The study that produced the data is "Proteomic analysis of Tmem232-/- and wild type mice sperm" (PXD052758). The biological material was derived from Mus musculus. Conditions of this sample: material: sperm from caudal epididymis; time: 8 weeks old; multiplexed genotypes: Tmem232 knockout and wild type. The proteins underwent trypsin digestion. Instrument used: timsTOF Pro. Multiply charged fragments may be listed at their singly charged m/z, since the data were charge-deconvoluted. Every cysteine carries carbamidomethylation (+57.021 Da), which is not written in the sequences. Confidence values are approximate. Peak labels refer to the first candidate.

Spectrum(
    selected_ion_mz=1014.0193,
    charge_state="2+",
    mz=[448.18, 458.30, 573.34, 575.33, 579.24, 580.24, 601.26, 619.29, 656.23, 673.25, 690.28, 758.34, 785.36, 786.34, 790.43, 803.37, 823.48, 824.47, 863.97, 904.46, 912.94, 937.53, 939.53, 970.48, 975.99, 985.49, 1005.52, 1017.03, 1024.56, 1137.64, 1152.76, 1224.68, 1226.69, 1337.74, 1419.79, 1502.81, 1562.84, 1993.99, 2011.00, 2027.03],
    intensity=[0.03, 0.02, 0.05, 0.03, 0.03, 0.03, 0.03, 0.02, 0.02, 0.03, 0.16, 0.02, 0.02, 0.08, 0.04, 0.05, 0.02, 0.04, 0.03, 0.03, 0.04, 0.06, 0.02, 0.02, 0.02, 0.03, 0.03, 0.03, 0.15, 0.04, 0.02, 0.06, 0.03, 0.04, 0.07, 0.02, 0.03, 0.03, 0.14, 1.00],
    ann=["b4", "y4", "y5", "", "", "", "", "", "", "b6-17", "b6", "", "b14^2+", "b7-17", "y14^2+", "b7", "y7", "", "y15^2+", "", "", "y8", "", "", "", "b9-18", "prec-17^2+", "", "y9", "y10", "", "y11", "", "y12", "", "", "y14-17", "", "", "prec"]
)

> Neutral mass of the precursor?
That works out to 2026.024 Da: (m/z − 1.00728) × 2.

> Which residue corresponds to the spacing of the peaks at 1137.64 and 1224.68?
A difference of 87.04 is observed; it matches serine (S), residue mass 87.03.

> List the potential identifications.
1. ANDFNQLSLSNIHDGIIR (near certain)

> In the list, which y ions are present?
y4, y5, y7, y8, y9, y10, y11, y12, y14 and y15.